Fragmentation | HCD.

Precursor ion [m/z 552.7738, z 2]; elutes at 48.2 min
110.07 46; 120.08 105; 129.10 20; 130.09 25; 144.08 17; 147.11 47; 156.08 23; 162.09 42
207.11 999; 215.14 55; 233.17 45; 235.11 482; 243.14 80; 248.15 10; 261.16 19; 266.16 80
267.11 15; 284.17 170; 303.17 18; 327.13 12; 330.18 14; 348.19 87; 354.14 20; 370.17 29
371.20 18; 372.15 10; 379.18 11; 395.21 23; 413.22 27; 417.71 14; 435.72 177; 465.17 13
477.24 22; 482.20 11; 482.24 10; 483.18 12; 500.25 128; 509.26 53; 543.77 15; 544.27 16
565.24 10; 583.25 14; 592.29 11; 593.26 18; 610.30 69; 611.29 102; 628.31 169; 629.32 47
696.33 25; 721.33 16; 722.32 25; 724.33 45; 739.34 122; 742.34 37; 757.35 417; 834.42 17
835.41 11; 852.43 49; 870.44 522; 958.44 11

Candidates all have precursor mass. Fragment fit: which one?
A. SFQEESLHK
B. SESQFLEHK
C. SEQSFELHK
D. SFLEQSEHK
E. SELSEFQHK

D fits best.

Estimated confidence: 99%
Explained peaks: 147.11 is y1; 284.17 is y2; 413.22 is y3; 500.25 is y4; 628.31 is y5; 757.35 is y6; 379.18 is y6²⁺; 870.44 is y7; 435.72 is y7²⁺; 509.26 is y8²⁺; 235.11 is b2; 348.19 is b3; 477.24 is b4; 958.44 is b8; 129.10 is y1-H2O; 130.09 is y1-NH3; 266.16 is y2-H2O; 395.21 is y3-H2O; 482.24 is y4-H2O; 610.30 is y5-H2O; 739.34 is y6-H2O; 370.17 is y6-H2O²⁺; 852.43 is y7-H2O; 330.18 is b3-H2O; 207.11 is a2; 543.77 is p-H2O²⁺; 215.14 is int(LE-CO); 233.17 is int(FL-CO); 243.14 is int(LE); 261.16 is int(FL); 267.11 is int(EH); 354.14 is int(SEH); 371.20 is int(LEQ); 482.20 is int(QSEH); 110.07 is imm(H); 120.08 is imm(F); 544.27 is p-H2O²⁺ iso1